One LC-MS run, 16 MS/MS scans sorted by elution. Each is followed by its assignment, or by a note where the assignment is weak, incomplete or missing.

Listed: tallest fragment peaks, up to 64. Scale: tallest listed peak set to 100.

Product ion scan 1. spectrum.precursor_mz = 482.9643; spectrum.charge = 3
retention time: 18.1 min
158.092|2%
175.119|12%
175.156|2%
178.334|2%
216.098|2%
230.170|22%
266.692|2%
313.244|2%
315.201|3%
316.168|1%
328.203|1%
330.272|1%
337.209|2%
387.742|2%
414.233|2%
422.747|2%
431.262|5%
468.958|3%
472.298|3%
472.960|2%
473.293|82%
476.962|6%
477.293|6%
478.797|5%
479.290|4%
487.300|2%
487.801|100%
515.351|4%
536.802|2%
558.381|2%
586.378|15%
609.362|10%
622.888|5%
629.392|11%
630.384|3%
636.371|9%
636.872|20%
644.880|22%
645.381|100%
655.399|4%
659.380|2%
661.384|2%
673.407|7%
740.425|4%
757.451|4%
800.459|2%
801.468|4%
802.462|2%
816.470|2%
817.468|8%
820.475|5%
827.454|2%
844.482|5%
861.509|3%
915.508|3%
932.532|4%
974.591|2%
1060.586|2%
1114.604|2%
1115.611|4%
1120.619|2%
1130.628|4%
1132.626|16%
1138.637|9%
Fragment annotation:
mz,ion
158.092,y1-NH3
175.119,y1
216.098,int(SQ)
230.170,cleaved tag
266.692,y2 2+
315.201,y3-NH3 2+
328.203,b4-H2O 2+
330.272,a1
337.209,b4 2+
387.742,y4 2+
422.747,y5-NH3 2+
431.262,y5 2+
473.293,b2
476.962,prec-H2O 3+
477.293,prec-NH3 3+
478.797,y6-H2O 2+
479.290,y6-NH3 2+
487.801,y6 2+
515.351,y2-NH3
536.802,y7-NH3 2+
558.381,a3
586.378,b3
629.392,y3-NH3
655.399,b4-H2O
673.407,b4
757.451,y4-NH3
801.468,b5
844.482,y5-NH3
861.509,y5
915.508,b6
974.591,y6
Top candidate: K[TMT6plex]DISQNK[TMT6plex]R - 0.75; else [TMT6plex]-KDISQNK[TMT6plex]R - 0.10
Positional isomers that this scan does not fully resolve.

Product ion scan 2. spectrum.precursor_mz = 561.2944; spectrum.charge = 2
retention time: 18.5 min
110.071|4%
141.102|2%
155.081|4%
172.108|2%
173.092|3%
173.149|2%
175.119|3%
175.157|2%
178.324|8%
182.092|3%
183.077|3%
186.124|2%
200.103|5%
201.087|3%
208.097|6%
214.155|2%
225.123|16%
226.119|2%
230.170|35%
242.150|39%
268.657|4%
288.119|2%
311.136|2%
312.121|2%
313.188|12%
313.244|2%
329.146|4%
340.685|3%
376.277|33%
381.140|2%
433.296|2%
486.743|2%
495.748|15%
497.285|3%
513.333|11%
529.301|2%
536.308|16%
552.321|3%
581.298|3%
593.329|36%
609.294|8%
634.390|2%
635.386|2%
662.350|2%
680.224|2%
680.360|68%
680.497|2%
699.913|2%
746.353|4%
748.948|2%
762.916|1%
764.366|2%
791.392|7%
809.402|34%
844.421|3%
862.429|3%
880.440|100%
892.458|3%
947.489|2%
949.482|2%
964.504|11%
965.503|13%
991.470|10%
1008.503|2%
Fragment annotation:
mz,ion
172.108,int(QA-CO)
173.092,int(AE-CO)
183.077,int(AE-H2O)
200.103,int(QA)
201.087,int(AE)
214.155,a2
225.123,b2-NH3
230.170,cleaved tag
242.150,b2
288.119,int(AES)
311.136,int(QAE-H2O)
313.188,b3
329.146,int(QAE)
340.685,y4 2+
376.277,y1
495.748,y7-H2O 2+
536.308,y2
593.329,y3
662.350,y4-H2O
680.360,y4
791.392,y5-H2O
809.402,y5
862.429,y6-H2O
880.440,y6
991.470,y7-NH3
1008.503,y7
Top candidate: IQAESGC[Carbamidomethyl]K[TMT6plex] - 0.99
Modified residues: carbamidomethylation on C7 and a TMT 6/10/11-plex tag on K8; Formula: C43[13C]4H81N12[15N]O16S; Intensity explained: 78%; Order not fixed by the main ion series: none

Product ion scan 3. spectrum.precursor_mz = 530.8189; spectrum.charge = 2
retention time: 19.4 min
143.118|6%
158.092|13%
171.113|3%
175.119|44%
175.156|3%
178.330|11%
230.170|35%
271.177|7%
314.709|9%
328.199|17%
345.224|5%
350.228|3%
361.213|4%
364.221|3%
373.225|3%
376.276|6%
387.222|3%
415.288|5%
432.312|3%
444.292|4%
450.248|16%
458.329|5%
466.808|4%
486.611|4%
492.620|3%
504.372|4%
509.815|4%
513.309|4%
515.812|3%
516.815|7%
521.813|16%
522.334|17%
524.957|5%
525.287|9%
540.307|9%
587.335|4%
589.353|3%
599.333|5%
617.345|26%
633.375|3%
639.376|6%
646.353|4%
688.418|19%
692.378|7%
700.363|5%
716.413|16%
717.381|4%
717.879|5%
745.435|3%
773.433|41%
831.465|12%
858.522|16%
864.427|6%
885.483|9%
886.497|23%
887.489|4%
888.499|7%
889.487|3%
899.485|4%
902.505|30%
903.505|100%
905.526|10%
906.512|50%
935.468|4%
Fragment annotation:
mz,ion
158.092,y1-NH3
175.119,y1
230.170,cleaved tag
271.177,y2-NH3
328.199,y3-NH3
345.224,y3
387.222,b6 2+
415.288,b2
444.292,y4
513.309,y5-H2O
521.813,prec-H2O 2+
589.353,a4
599.333,b4-H2O
617.345,b4
646.353,y6
688.418,a5
716.413,b5
745.435,a6
773.433,b6
Top candidate: K[TMT6plex]GDSVGLR - 0.25; else [TMT6plex]-KGDSVGLR - 0.20
Positional isomers that this scan does not fully resolve.

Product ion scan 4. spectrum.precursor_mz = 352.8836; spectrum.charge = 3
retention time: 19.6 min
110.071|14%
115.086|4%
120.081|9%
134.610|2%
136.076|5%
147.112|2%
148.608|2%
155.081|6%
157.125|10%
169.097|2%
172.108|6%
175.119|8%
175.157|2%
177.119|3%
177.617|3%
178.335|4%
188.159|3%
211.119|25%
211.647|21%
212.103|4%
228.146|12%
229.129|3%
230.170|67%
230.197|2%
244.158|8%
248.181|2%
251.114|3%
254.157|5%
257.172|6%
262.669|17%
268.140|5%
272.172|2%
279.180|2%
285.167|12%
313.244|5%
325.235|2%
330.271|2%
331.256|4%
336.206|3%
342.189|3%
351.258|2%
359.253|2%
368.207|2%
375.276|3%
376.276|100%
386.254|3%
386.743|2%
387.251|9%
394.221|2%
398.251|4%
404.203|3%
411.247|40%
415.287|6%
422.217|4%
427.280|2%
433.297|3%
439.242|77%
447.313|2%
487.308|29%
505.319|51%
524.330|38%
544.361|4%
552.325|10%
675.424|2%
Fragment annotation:
mz,ion
155.081,int(GP)
211.119,b2-NH3
212.103,int(GPG)
228.146,b2
230.170,cleaved tag
244.158,y2-H2O 2+
257.172,a3
268.140,b3-NH3
285.167,b3
359.253,y1-NH3
368.207,int(RGPG)
376.276,y1
386.743,y5 2+
411.247,a5
422.217,b5-NH3
439.242,b5
487.308,y2-H2O
505.319,y2
524.330,a6
552.325,b6
675.424,y4
Top candidate: ARGPGLEK[TMT6plex] - 0.99
Modified residues: a TMT 6/10/11-plex tag on K8; Formula: C43[13C]4H82N13[15N]O13; Intensity explained: 72%; Order not fixed by the main ion series: A1-R2

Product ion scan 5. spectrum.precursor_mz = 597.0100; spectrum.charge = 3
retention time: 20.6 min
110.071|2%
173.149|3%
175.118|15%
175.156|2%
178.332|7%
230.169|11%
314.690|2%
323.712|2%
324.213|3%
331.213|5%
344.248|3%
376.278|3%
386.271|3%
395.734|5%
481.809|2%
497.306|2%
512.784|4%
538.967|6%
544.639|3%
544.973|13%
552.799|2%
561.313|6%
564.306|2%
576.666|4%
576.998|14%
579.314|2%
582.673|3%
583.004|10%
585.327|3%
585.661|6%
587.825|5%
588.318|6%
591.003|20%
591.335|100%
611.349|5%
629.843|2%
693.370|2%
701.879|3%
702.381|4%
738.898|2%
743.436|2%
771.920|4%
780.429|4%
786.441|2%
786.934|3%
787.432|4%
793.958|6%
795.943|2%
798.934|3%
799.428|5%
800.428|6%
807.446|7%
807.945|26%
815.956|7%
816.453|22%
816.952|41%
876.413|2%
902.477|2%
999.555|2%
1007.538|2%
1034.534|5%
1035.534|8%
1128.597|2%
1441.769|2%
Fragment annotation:
mz,ion
175.118,y1
230.169,cleaved tag
314.690,b3 2+
331.213,y3 2+
386.271,b1
395.734,y4 2+
497.306,b2-NH3
564.306,b7 2+
591.003,prec-NH3 3+
591.335,prec-NH3 3+ isotope
611.349,b3-NH3
693.370,y9-NH3 2+
701.879,y9 2+
702.381,y9 2+ isotope
798.934,b9-NH3 2+
807.446,b9 2+
807.945,b9 2+ isotope
902.477,y5-NH3
Top candidate: [TMT6plex]-RQNLQEEK[TMT6plex]ER at M+1 - 0.98
Modified residues: a TMT 6/10/11-plex tag on the N-terminus and a TMT 6/10/11-plex tag on K8; Formula: C69[13C]8H132N22[15N]2O24; Intensity explained: 47%; Order not fixed by the main ion series: Q2-N3, L4-E6, K8-E9

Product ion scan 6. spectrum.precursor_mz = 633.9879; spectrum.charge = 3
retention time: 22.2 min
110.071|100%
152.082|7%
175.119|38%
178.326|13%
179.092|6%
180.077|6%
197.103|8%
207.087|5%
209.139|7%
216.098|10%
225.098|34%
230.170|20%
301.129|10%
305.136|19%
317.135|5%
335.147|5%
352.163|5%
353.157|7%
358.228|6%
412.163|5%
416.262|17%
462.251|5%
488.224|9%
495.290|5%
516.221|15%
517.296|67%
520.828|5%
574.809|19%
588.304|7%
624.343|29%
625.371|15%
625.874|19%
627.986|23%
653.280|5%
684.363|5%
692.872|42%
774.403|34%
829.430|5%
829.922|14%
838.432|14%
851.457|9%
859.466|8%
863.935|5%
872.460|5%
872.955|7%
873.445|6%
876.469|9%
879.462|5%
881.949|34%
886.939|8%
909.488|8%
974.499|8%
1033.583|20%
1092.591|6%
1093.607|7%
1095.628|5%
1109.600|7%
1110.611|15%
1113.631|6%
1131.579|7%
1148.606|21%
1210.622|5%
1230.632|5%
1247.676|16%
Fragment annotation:
mz,ion
110.071,immonium H
175.119,y1
197.103,a2
207.087,b2-H2O
216.098,int(SQ)
225.098,b2
230.170,cleaved tag
301.129,int(YH)
335.147,b3-H2O
352.163,int(HVD)
353.157,b3
488.224,a4
516.221,b4
517.296,y7 2+
574.809,y8 2+
588.304,y13 3+
624.343,y9 2+
627.986,prec-H2O 3+
653.280,b5
684.363,y10-NH3 2+
692.872,y10 2+
774.403,y11 2+
829.430,y12-H2O 2+
829.922,y12-NH3 2+
838.432,y12 2+
881.949,y13 2+
1033.583,y7
1131.579,y8-NH3
1148.606,y8
1247.676,y9
Top candidate: HSQYHVDGSLEK[TMT6plex]DR - 0.99
Modified residues: a TMT 6/10/11-plex tag on K12; Formula: C78[13C]4H127N24[15N]O27; Intensity explained: 70%; Order not fixed by the main ion series: G8-D13

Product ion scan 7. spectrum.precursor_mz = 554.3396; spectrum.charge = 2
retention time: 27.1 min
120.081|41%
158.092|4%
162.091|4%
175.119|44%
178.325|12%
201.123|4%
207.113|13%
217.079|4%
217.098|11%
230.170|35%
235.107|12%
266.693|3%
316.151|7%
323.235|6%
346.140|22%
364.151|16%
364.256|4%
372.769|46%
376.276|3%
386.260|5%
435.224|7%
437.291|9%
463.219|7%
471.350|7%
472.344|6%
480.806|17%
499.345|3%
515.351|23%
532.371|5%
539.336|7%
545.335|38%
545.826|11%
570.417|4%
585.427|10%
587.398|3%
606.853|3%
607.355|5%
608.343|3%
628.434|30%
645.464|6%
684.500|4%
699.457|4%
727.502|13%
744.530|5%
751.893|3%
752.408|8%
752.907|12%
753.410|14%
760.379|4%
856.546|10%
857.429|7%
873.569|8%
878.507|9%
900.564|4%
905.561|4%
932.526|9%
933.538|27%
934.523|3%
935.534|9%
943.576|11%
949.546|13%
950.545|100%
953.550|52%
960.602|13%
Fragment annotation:
mz,ion
120.081,immonium F
158.092,y1-NH3
175.119,y1
207.113,a2
217.098,b2-H2O
230.170,cleaved tag
235.107,b2
316.151,int(SEV)
346.140,b3-H2O
364.151,b3
364.256,y4-NH3 2+
372.769,y4 2+
435.224,a4
437.291,y5 2+
463.219,b4
471.350,int(LK[TMT6plex])
480.806,y6 2+
515.351,y2-NH3
532.371,y2
545.335,prec-H2O 2+
545.826,prec-NH3 2+
570.417,int(VLK[TMT6plex])
628.434,y3-NH3
645.464,y3
699.457,int(EVLK[TMT6plex])
727.502,y4-NH3
744.530,y4
856.546,y5-NH3
873.569,y5
943.576,y6-NH3
960.602,y6
Top candidate: FSEVLK[TMT6plex]R - 0.99
Modified residues: a TMT 6/10/11-plex tag on K6; Formula: C48[13C]4H87N12[15N]O13; Intensity explained: 57%; Order not fixed by the main ion series: none

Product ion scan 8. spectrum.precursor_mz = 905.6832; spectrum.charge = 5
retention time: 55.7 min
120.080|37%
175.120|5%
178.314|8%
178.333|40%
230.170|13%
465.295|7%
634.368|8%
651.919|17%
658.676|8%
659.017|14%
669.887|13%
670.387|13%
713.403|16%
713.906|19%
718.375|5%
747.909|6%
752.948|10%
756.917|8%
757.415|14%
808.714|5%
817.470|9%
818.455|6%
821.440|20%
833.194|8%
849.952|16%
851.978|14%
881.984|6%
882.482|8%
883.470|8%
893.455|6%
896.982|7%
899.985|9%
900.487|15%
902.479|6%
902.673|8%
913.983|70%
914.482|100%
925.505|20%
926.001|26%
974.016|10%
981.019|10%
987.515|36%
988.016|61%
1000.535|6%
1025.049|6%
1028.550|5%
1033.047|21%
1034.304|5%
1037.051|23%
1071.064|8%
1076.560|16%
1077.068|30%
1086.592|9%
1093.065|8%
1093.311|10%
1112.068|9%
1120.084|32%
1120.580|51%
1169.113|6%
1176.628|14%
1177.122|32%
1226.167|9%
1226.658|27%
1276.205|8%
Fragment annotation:
mz,ion
120.080,immonium F
175.120,y1
230.170,cleaved tag
634.368,b10 2+
651.919,y8 2+
669.887,b11 2+
670.387,b11 2+ isotope
713.403,b12 2+
713.906,b12 2+ isotope
747.909,b13-H2O 2+
752.948,y10 2+
756.917,b13 2+
757.415,b13 2+ isotope
817.470,y11 2+
821.440,b14 2+
849.952,b15 2+
881.984,y12 2+
882.482,y12 2+ isotope
913.983,b16 2+
914.482,b16 2+ isotope
925.505,y13 2+
926.001,y13 2+ isotope
981.019,y14-NH3 2+
987.515,b17 2+
988.016,b17 2+ isotope
1028.550,b18-NH3 2+
1033.047,y15 2+
1037.051,b18 2+
1076.560,y16 2+
1077.068,y16 2+ isotope
1086.592,b19 2+
1120.084,y17 2+
1120.580,y17 2+ isotope
1176.628,y18 2+
1177.122,y18 2+ isotope
1226.167,y19 2+
1226.658,y19 2+ isotope
Top candidate: [TMT6plex]-LIAASSRPNQASSEGQFVVLSSSQSEESDLGEGGK[TMT6plex]K[TMT6plex]R at M+1 - 0.98
Modified residues: a TMT 6/10/11-plex tag on the N-terminus, a TMT 6/10/11-plex tag on K35 and a TMT 6/10/11-plex tag on K36; Formula: C183[13C]12H323N52[15N]3O67; Intensity explained: 77%; Order not fixed by the main ion series: L1-Q10, S23-Q24, S28-D29, L30-K36

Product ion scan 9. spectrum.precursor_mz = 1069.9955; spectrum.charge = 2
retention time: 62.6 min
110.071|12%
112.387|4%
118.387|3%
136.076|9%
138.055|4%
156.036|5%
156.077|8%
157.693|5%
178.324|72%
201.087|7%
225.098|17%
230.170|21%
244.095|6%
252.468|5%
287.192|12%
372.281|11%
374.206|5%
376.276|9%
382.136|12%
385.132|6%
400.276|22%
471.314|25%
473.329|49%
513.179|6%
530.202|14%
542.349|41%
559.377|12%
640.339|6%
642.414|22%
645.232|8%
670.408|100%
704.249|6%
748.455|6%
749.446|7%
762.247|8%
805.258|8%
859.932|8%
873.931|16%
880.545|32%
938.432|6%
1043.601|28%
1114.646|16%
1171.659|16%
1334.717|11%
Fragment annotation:
mz,ion
110.071,immonium H
136.076,immonium Y
230.170,cleaved tag
287.192,b1
372.281,a2
374.206,int(PLY)
382.136,int(N[Deamidated]HE)
400.276,b2
471.314,b3
513.179,y8 2+
530.202,y4
542.349,b4
642.414,a5
645.232,y5
670.408,b5
749.446,b6-H2O
805.258,y6
873.931,b14 2+
880.545,b7
938.432,b15 2+
1043.601,b8
1114.646,b9
1171.659,b10
1334.717,b11
Top candidate: [TMT6plex]-GIAAQPLYAGYC[Carbamidomethyl]N[Deamidated]HENM - 0.99
Modified residues: a TMT 6/10/11-plex tag on the N-terminus, carbamidomethylation on C12 and deamidation on N13; Formula: C90[13C]4H140N23[15N]O29S2; Intensity explained: 65%; Order not fixed by the main ion series: P6-L7, N16-M17

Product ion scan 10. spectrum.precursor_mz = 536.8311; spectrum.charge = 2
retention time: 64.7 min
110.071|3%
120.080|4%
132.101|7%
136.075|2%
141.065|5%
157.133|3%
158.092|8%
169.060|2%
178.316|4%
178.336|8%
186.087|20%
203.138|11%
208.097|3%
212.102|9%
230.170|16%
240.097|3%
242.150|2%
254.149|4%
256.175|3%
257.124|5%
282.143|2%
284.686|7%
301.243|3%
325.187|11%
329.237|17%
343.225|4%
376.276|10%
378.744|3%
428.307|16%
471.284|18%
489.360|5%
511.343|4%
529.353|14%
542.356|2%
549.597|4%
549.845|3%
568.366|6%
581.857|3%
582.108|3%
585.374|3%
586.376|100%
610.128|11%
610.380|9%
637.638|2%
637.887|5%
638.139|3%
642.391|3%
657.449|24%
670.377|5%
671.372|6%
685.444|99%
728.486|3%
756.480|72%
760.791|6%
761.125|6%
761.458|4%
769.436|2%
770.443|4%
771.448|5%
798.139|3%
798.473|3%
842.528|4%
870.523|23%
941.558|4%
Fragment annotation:
mz,ion
132.101,y1
158.092,int(AN-CO)
186.087,int(AN)
203.138,y2
230.170,cleaved tag
257.124,int(ANA)
301.243,a1
329.237,b1
428.307,b2
511.343,b3-H2O
529.353,b3
568.366,b4-H2O
586.376,b4
657.449,a5
685.444,b5
728.486,a6
756.480,b6
842.528,a7
870.523,b7
941.558,b8
Top candidate: [TMT6plex]-VVTGVANAL - 0.99
Modified residues: a TMT 6/10/11-plex tag on the N-terminus; Formula: C45[13C]4H86N11[15N]O14; Intensity explained: 68%; Order not fixed by the main ion series: none

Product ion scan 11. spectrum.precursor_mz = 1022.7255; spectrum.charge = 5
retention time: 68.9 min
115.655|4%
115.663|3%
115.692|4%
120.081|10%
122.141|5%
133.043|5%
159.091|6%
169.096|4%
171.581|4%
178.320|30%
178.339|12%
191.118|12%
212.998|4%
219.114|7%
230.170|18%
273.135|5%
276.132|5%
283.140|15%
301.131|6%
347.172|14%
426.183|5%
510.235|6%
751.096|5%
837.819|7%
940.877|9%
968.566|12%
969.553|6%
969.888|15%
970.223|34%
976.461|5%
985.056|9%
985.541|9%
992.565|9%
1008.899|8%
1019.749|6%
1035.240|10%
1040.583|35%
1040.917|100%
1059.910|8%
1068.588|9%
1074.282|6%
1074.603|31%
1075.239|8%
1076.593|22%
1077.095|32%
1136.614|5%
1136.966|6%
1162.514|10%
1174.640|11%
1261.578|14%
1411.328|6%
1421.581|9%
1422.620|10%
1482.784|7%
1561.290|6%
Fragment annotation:
mz,ion
120.081,immonium F
133.043,immonium C(cam)
159.091,immonium W
191.118,a2
219.114,b2
230.170,cleaved tag
283.140,int(PAN)
347.172,b3
510.235,b4
940.877,y19 3+
969.888,y20 3+
970.223,y20 3+ isotope
976.461,b8
992.565,y6
1040.583,y22 3+
1040.917,y22 3+ isotope
1076.593,y15 2+
1077.095,y15 2+ isotope
1162.514,b10
1261.578,b11
Top candidate: AFQYVETHGEVC[Carbamidomethyl]PANWTPDSPTIK[TMT6plex]PSPAASK[TMT6plex]EYFQK[TMT6plex]VNQ - 0.90
Modified residues: carbamidomethylation on C12, a TMT 6/10/11-plex tag on K24, a TMT 6/10/11-plex tag on K31 and a TMT 6/10/11-plex tag on K36; Formula: C223[13C]12H353N54[15N]3O68S; Intensity explained: 57%; Order not fixed by the main ion series: A1-F2, V5-H8, G9-E10, C12-T17, P18-D19, P21-K24, P25-Y33, F34-Q39

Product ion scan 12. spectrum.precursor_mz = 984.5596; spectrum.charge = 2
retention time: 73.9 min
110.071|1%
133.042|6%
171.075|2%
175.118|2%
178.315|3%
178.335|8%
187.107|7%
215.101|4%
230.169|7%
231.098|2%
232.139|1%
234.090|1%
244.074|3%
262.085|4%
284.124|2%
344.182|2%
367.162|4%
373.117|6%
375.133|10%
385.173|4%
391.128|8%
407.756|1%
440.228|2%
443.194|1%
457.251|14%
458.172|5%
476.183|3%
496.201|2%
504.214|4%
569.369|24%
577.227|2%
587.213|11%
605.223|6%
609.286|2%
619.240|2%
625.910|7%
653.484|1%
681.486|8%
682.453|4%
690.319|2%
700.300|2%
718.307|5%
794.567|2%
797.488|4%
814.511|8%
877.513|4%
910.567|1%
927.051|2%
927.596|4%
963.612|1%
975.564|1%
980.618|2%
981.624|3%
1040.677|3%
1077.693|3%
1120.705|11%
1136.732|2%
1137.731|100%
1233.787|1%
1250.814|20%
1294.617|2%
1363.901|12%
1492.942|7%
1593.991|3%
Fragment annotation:
mz,ion
133.042,immonium C(cam)
175.118,y1
187.107,a2
215.101,b2
230.169,cleaved tag
231.098,int(TE)
232.139,y2
234.090,int(C[Carbamidomethyl]T-CO)
244.074,int(C[Carbamidomethyl]T-H2O)
262.085,int(C[Carbamidomethyl]T)
344.182,int(TEL)
373.117,int(C[Carbamidomethyl]TE-H2O)
375.133,b3
391.128,int(C[Carbamidomethyl]TE)
440.228,y4-NH3
457.251,y4
458.172,b4-H2O
476.183,b4
504.214,int(C[Carbamidomethyl]TEL)
569.369,y8 2+
577.227,a5
587.213,b5-H2O
605.223,b5
625.910,y9 2+
681.486,int(PLIK[TMT6plex])
682.453,y10 2+
700.300,b6-H2O
718.307,b6
814.511,y5
877.513,y13 2+
910.567,y6-NH3
927.051,y14 2+
927.596,y6
975.564,prec-H2O 2+
1040.677,y7
1120.705,y8-NH3
1137.731,y8
1233.787,y9-NH3
1250.814,y9
1363.901,y10
1492.942,y11
1593.991,y12
Top candidate: DVC[Carbamidomethyl]TELLPLIK[TMT6plex]PQGR - 0.99
Modified residues: carbamidomethylation on C3 and a TMT 6/10/11-plex tag on K11; Formula: C84[13C]4H151N22[15N]O25S; Intensity explained: 86%; Order not fixed by the main ion series: P12-Q13

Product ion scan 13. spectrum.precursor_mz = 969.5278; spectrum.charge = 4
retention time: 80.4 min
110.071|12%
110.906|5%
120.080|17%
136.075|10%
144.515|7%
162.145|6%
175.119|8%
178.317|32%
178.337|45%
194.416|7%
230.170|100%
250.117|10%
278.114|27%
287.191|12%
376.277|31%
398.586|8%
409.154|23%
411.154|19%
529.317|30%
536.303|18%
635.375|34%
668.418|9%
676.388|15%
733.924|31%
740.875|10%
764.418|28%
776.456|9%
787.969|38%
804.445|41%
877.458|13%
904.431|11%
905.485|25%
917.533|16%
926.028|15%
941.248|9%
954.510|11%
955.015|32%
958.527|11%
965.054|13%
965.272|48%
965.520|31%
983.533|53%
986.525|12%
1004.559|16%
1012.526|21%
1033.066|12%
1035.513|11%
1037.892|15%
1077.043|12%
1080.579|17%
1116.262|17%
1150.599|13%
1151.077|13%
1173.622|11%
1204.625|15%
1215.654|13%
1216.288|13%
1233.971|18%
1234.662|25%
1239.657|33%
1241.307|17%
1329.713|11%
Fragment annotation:
mz,ion
120.080,immonium F
230.170,cleaved tag
287.191,b1
376.277,y1
529.317,b3
536.303,y2
635.375,y3
668.418,y7 2+
676.388,b4
733.924,y8 2+
764.418,y4
787.969,b10 2+
804.445,b5
905.485,y12 2+
917.533,b6
926.028,b12 2+
955.015,y13 2+
983.533,b13 2+
986.525,y20 3+
1004.559,b7
1012.526,y14 2+
1033.066,b14 2+
1077.043,y15 2+
1080.579,b23 3+
1150.599,y16 2+
1204.625,b18 2+
Top candidate: [TMT6plex]-GLEFQISNVK[TMT6plex]FEDVGGNDMTLK[TMT6plex]EVC[Carbamidomethyl]K[TMT6plex] at M+1 - 0.99
Modified residues: a TMT 6/10/11-plex tag on the N-terminus, a TMT 6/10/11-plex tag on K10, a TMT 6/10/11-plex tag on K22, carbamidomethylation on C25 and a TMT 6/10/11-plex tag on K26; Formula: C160[13C]16H285N37[15N]4O51S2; Intensity explained: 53%; Order not fixed by the main ion series: L2-E3, N8-K10, G15-D18, T20-K22

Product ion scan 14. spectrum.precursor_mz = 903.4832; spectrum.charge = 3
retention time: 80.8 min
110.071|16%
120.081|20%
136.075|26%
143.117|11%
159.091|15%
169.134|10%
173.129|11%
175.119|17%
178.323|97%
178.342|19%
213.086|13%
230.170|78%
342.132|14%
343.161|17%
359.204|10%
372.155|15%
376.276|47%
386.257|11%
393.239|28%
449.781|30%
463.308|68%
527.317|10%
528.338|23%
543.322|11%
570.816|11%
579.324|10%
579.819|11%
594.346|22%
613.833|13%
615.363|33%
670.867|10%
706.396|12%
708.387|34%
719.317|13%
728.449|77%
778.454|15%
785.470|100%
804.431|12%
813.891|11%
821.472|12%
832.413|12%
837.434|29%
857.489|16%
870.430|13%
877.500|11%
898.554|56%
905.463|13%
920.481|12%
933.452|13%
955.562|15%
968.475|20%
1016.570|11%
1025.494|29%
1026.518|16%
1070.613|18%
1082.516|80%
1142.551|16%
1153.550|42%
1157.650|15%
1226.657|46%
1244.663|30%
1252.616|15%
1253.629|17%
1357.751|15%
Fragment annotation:
mz,ion
230.170,cleaved tag
343.161,int(GIGD)
376.276,y1
463.308,y2
528.338,b3
594.346,y3
615.363,b4
708.387,y4
728.449,b5
785.470,b6
837.434,y5
898.554,b7
955.562,b8
968.475,y6
1025.494,y7
1070.613,b9
1082.516,y8
1153.550,y9
1157.650,b10
1226.657,b11-H2O
1244.663,b11
1252.616,y10
1253.629,y10 isotope
1357.751,b12
Top candidate: [TMT6plex]-AVQSIGIGDSSIVVAGGMENMSK[TMT6plex] - 0.99
Modified residues: a TMT 6/10/11-plex tag on the N-terminus and a TMT 6/10/11-plex tag on K23; Formula: C109[13C]8H200N28[15N]2O38S2; Intensity explained: 59%; Order not fixed by the main ion series: A1-Q3

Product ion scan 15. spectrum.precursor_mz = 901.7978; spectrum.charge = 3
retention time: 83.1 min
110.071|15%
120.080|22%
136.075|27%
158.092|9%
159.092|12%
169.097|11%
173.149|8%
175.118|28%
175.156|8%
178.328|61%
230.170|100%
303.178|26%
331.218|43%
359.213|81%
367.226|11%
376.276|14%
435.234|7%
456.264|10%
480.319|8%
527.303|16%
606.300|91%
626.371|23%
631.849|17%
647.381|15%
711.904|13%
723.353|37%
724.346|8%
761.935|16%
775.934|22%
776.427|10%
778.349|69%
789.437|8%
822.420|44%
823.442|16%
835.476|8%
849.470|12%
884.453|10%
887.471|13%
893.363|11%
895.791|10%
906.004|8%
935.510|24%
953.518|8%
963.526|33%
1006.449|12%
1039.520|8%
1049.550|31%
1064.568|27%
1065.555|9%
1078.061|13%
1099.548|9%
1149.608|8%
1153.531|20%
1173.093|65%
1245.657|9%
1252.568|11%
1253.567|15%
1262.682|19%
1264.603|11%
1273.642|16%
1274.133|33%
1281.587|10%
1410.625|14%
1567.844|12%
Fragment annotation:
mz,ion
120.080,immonium F
136.075,immonium Y
158.092,y1-NH3
159.092,immonium W
169.097,int(PA)
175.118,y1
230.170,cleaved tag
331.218,a1
359.213,b1
456.264,b2
527.303,b3
606.300,y5
626.371,b4
647.381,b7 2+
711.904,b8 2+
775.934,b9 2+
778.349,y7
789.437,b5
849.470,b10 2+
884.453,y13 2+
895.791,prec-H2O 3+
906.004,b11 2+
963.526,b12 2+
1006.449,y9
1039.520,y15 2+
1049.550,b14 2+
1078.061,b15 2+
1153.531,y10
1173.093,y18 2+
1281.587,y11
1410.625,y12
Top candidate: [TMT6plex]-EPAVYFK[TMT6plex]EQFLDGDGWTSR - 0.99
Modified residues: a TMT 6/10/11-plex tag on the N-terminus and a TMT 6/10/11-plex tag on K7; Formula: C119[13C]8H185N27[15N]2O36; Intensity explained: 61%; Order not fixed by the main ion series: G13-D14, W16-S18

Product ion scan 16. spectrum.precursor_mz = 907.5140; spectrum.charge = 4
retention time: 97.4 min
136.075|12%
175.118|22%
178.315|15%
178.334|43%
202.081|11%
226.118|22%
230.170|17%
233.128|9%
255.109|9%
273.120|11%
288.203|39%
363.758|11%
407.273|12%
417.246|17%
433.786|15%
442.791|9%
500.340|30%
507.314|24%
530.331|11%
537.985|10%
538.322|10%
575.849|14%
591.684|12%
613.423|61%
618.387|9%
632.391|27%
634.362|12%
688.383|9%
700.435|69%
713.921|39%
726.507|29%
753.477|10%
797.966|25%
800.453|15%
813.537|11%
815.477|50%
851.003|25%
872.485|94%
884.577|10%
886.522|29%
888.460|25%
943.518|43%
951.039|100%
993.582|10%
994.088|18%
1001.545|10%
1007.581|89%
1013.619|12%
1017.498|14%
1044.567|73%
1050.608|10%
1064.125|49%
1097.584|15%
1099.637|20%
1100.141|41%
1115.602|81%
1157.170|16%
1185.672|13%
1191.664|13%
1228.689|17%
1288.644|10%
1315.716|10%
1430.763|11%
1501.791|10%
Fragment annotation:
mz,ion
175.118,y1
202.081,int(NS)
230.170,cleaved tag
255.109,int(ANS-H2O)
273.120,int(ANS)
288.203,y2
363.758,b5 2+
407.273,b6 2+
417.246,y3
433.786,b7-H2O 2+
442.791,b7 2+
500.340,b3
507.314,b8 2+
530.331,y4
613.423,b4
634.362,b15 3+
700.435,y6
726.507,b5
800.453,b20 3+
813.537,b6
851.003,b13 2+
872.485,y8
884.577,b7
886.522,b14 2+
943.518,y9
951.039,b15 2+
1007.581,b16 2+
1013.619,b8
1044.567,y10
1064.125,b17 2+
1097.584,y11-H2O
1099.637,b18 2+
1100.141,b18 2+ isotope
1115.602,y11
1185.672,b10
1191.664,b20-NH3 2+
1228.689,y12
1315.716,y13
Top candidate: [TMT6plex]-KAAIISAEGDSK[TMT6plex]AAELIANSLATAGDGLIELR - 0.65; else K[TMT6plex]AAIISAEGDSK[TMT6plex]AAELIANSLATAGDGLIELR - 0.30
Positional isomers that this scan does not fully resolve.

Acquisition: The biological source of the sample is Homo sapiens. Conditions of this sample: material: cultured cells. Cleavage enzyme: trypsin. Mass spectrometer Orbitrap Fusion Lumos, fragmentation HCD.